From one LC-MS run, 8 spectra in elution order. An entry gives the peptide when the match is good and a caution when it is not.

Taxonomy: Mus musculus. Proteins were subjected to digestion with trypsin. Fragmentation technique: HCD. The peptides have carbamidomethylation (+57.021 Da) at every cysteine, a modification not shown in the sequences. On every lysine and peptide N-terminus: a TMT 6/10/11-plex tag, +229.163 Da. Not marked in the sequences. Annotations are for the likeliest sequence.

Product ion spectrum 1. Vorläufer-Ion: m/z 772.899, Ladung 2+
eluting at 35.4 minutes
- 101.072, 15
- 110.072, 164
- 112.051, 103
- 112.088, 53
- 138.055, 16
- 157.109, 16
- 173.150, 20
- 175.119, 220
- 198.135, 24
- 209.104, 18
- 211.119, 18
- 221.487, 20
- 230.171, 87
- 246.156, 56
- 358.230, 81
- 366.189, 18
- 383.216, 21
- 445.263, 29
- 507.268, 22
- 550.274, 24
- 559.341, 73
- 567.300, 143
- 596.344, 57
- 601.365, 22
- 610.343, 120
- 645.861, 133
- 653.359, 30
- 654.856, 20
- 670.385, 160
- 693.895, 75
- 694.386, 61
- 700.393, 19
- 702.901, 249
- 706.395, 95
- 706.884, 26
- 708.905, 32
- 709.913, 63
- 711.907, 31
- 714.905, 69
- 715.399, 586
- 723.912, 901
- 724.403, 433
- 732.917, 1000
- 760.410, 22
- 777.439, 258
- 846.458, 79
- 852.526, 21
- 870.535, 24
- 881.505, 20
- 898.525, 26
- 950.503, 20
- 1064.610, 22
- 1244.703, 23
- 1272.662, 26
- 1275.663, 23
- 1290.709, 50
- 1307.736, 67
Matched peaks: 175.119 = y1 +R, 246.156 = y2 +A, 383.216 = y3 +H, 567.300 = y5 +PS, 777.439 = y7 +PL, 358.230 = b1 +Q, 445.263 = b2 +S, 601.365 = b3 +R, 157.109 = y1-H2O, 366.189 = y3-NH3, 550.274 = y5-NH3, 760.410 = y7-NH3, 846.458 = y8-H3PO4, 670.385 = b4-H3PO4, 1064.610 = b8-H3PO4, 723.912 = precursor-H3PO4++, 101.072 = imm Q, 110.072 = imm H, 112.088 = imm R-NH3, 230.171 = intact tag
Candidate: QSRS[+79.9663]PLPSHAR 99%
Organism: Mus musculus

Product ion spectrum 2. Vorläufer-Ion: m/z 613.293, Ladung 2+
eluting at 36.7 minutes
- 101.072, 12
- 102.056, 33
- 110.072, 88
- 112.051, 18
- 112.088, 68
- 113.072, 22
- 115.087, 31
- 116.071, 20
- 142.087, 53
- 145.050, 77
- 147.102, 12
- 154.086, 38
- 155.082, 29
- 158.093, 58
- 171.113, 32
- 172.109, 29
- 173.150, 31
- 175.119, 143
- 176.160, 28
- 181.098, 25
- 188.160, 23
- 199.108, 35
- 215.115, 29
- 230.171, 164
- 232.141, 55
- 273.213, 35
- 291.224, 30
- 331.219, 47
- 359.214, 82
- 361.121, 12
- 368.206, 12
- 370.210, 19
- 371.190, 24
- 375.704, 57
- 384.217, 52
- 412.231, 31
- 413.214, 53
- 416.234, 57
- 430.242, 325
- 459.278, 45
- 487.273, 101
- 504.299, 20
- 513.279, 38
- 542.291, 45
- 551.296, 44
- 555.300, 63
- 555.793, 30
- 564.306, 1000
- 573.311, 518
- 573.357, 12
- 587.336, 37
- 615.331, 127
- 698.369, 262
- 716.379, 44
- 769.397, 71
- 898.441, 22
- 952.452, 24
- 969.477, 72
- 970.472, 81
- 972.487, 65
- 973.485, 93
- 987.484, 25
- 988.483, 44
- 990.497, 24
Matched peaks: 175.119 = y1 +R, 232.141 = y2 +G, 430.242 = y4 +PT, 359.214 = b1 +E, 416.234 = b2 +G, 487.273 = b3 +A, 615.331 = b4 +Q, 158.093 = y1-NH3, 215.115 = y2-NH3, 412.231 = y4-H2O, 413.214 = y4-NH3, 513.279 = y5-H3PO4, 769.397 = y8-H3PO4, 698.369 = b5-H3PO4, 331.219 = a1, 459.278 = a3, 587.336 = a4, 564.306 = precursor-H3PO4++, 171.113 = int PT-CO, 181.098 = int PT-H2O, 199.108 = int PT, 101.072 = imm Q, 102.056 = imm E, 112.088 = imm R-NH3, 230.171 = intact tag
Candidate: EGAQT[+79.9663]PTGR 99%
Organism: Mus musculus

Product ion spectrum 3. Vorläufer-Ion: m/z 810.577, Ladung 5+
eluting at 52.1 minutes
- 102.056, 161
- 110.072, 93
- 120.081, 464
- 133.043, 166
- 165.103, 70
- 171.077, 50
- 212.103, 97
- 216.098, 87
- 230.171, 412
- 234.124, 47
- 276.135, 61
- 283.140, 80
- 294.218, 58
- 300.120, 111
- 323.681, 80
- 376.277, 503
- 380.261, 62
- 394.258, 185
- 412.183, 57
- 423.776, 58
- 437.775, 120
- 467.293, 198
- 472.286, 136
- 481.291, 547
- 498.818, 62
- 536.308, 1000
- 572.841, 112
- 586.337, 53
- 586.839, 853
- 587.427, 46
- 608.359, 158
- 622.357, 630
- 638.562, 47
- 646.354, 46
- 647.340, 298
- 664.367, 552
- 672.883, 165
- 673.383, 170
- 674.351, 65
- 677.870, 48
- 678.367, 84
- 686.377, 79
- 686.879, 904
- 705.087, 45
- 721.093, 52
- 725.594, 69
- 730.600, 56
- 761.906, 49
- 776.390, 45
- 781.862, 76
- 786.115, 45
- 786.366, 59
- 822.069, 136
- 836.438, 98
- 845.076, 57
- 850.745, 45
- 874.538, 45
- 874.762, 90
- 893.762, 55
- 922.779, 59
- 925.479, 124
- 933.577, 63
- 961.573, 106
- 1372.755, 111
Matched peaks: 376.277 = y1 +K, 536.308 = y2 +C, 664.367 = y3 +Q, 925.479 = y5 +NF, 587.427 = b1 +K, 294.218 = b1++, 394.258 = b3++ +AE, 874.538 = b4 +S, 437.775 = b4++, 961.573 = b5 +S, 481.291 = b5++, 586.839 = b7++ +PN, 622.357 = b8++ +A, 1372.755 = b9 +E, 686.879 = b9++, 836.438 = b12++ +PSD, 646.354 = y3-H2O, 647.340 = y3-NH3, 472.286 = b5-H2O++, 677.870 = b9-H2O++, 678.367 = b9-NH3++, 933.577 = a5, 212.103 = int PN, 216.098 = int TN, 276.135 = int FQ, 283.140 = int PNA, 300.120 = int PSD, 412.183 = int PNAE, 102.056 = imm E, 110.072 = imm H, 120.081 = imm F, 133.043 = imm C(cam), 230.171 = intact tag
Candidate: KAESSPNAEPSDEGNSREHS[+79.9663]AGSCTNFQCK 35%; alternatively KAESSPNAEPSDEGNS[+79.9663]REHSAGSCTNFQCK 25%; alternatively KAESSPNAEPSDEGNSREHSAGSCT[+79.9663]NFQCK 10%; alternatively KAESSPNAEPSDEGNSREHSAGS[+79.9663]CTNFQCK 10%; alternatively anything else 20%
The site of the modification is ambiguous.
Organism: Mus musculus

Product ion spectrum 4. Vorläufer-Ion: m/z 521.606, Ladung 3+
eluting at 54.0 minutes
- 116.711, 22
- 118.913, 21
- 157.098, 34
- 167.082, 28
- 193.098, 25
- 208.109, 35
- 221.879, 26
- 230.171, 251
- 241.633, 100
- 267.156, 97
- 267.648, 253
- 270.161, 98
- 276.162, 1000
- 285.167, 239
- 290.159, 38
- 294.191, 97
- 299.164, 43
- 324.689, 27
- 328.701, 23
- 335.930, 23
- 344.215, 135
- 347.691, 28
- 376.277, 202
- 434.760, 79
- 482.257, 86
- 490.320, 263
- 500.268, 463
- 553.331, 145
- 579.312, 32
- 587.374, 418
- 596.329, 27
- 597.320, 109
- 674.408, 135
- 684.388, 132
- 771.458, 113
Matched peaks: 376.277 = y1 +K, 490.320 = y2 +N, 587.374 = y3 +P, 294.191 = y3++, 674.408 = y4 +S, 771.458 = y5 +P, 434.760 = y6++ +P, 344.215 = b1 +N, 328.701 = y4-H2O++, 500.268 = b3-H3PO4, 597.320 = b4-H3PO4, 230.171 = intact tag
Candidate: NSS[+79.9663]PPPSPNK 80%; alternatively NS[+79.9663]SPPPSPNK 20%
The site of the modification is ambiguous.
Organism: Mus musculus

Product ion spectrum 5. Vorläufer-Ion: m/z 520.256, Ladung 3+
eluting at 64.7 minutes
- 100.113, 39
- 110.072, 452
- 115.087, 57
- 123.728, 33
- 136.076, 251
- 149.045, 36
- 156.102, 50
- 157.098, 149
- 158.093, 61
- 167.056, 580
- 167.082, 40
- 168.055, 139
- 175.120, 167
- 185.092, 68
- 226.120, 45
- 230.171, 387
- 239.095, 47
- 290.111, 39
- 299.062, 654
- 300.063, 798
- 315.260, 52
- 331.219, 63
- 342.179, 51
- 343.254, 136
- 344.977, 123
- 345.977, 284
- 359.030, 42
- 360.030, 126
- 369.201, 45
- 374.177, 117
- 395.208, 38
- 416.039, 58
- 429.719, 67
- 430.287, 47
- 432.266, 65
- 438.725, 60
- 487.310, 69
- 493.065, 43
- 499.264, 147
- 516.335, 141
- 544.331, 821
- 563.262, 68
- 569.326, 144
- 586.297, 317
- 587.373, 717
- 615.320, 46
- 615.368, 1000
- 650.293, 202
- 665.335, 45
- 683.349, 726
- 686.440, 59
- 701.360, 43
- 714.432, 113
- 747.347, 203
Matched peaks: 175.120 = y1 +R, 343.254 = b1 +L, 430.287 = b2 +S, 487.310 = b3 +G, 544.331 = b4 +G, 615.368 = b5 +A, 714.432 = b6 +V, 158.093 = y1-NH3, 563.262 = y5-H3PO4, 650.293 = y6-H3PO4, 747.347 = y7-H3PO4, 374.177 = y7-H3PO4++, 315.260 = a1, 516.335 = a4, 587.373 = a5, 686.440 = a6, 230.171 = intact tag
Candidate: LSGGAVPSAS[+79.9663]M[+15.9949]TR 50%; alternatively LSGGAVPSASM[+15.9949]T[+79.9663]R 30%; alternatively LSGGAVPS[+79.9663]ASM[+15.9949]TR 20%
The site of the modification is ambiguous.
Organism: Mus musculus

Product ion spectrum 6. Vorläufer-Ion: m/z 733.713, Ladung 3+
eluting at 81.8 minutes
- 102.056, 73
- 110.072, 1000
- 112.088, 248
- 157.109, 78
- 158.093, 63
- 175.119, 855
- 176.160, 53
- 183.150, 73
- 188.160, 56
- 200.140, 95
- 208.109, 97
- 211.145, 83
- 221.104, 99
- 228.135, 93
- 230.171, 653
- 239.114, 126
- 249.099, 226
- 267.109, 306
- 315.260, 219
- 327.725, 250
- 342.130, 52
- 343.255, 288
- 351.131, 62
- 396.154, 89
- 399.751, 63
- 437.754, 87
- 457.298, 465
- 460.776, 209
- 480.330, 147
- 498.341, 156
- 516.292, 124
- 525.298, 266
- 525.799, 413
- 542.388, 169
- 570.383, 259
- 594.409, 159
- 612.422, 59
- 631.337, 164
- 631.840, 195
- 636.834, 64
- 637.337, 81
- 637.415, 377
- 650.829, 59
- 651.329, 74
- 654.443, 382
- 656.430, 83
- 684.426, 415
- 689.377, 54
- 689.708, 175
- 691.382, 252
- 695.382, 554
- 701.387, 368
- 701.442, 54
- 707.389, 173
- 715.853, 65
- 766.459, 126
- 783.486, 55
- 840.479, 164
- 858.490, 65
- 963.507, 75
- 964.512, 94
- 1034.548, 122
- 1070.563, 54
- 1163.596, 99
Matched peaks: 175.119 = y1 +R, 654.443 = y5, 327.725 = y5++, 783.486 = y6 +E, 460.776 = y7++ +H, 525.298 = y8++ +E, 631.337 = y10++ +PD, 343.255 = b1 +L, 457.298 = b2 +N, 570.383 = b3 +I, 684.426 = b4 +N, 157.109 = y1-H2O, 158.093 = y1-NH3, 637.415 = y5-NH3, 766.459 = y6-NH3, 516.292 = y8-H2O++, 840.479 = b6-H3PO4, 315.260 = a1, 542.388 = a3, 656.430 = a4, 183.150 = int PL-CO, 200.140 = int NI-CO, 211.145 = int PL, 228.135 = int NI, 239.114 = int EH-CO, 249.099 = int EH-H2O, 267.109 = int EH, 342.130 = int PDE, 396.154 = int EHE, 480.330 = int PLLR, 102.056 = imm E, 110.072 = imm H, 112.088 = imm R-NH3, 230.171 = intact tag, 631.840 = y10++ 13C
Candidate: LNINSS[+79.9663]PDEHEPLLRR 85%; alternatively LNINS[+79.9663]SPDEHEPLLRR 10%
The site of the modification is ambiguous.
Organism: Mus musculus

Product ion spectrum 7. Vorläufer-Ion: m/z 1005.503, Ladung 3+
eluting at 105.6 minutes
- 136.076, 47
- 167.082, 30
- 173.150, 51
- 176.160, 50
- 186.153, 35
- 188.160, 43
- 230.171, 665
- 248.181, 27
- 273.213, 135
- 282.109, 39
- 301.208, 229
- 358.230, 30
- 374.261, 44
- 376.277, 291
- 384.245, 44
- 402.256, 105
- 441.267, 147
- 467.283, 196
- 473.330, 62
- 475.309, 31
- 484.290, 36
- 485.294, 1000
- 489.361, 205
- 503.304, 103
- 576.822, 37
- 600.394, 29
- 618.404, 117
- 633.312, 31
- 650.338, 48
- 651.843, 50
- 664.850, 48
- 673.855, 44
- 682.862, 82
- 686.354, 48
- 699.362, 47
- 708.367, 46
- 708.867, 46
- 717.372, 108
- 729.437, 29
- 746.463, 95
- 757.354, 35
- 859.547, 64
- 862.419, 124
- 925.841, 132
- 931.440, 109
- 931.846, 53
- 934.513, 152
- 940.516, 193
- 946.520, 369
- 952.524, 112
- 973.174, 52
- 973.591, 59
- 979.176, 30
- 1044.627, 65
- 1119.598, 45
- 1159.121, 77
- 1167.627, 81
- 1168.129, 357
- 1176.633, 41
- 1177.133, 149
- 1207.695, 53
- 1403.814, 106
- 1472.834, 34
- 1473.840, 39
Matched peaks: 376.277 = y1 +K, 489.361 = y2 +L, 618.404 = y3 +E, 746.463 = y4 +Q, 859.547 = y5 +L, 973.591 = y6 +N, 1044.627 = y7 +A, 1207.695 = y8 +Y, 1403.814 = y10 +PV, 301.208 = b1 +A, 402.256 = b2 +T, 600.394 = y3-H2O, 729.437 = y4-NH3, 1472.834 = y11-H3PO4, 1167.627 = y19-H3PO4++, 384.245 = b2-H2O, 485.294 = b3-H3PO4, 673.855 = b11-H3PO4++, 757.354 = b12-H3PO4++, 273.213 = a1, 374.261 = a2, 650.338 = int PPNQGR, 136.076 = imm Y, 230.171 = intact tag, 1473.840 = y11-H3PO4 13C
Candidate: ATT[+79.9663]PPNQGRPDS[+79.9663]PVYANLQELK 98%
Organism: Mus musculus

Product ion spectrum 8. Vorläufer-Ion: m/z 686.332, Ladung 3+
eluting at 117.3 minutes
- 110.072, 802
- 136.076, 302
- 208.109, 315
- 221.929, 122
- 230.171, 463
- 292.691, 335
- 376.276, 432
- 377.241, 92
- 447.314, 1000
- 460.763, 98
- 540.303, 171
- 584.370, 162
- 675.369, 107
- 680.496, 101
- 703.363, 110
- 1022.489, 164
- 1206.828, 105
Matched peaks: 376.276 = y1 +K, 447.314 = y2 +A, 584.370 = y3 +H, 292.691 = y3++, 377.241 = b1 +F, 540.303 = b2 +Y, 703.363 = b3 +Y, 675.369 = a3, 110.072 = imm H, 136.076 = imm Y, 230.171 = intact tag
Candidate: FYYSSGSSS[+79.9663]PTHAK 25%; alternatively FYYSS[+79.9663]GSSSPTHAK 15%; alternatively FYYS[+79.9663]SGSSSPTHAK 15%; alternatively FYYSSGS[+79.9663]SSPTHAK 15%; alternatively anything else 30%
The site of the modification is ambiguous.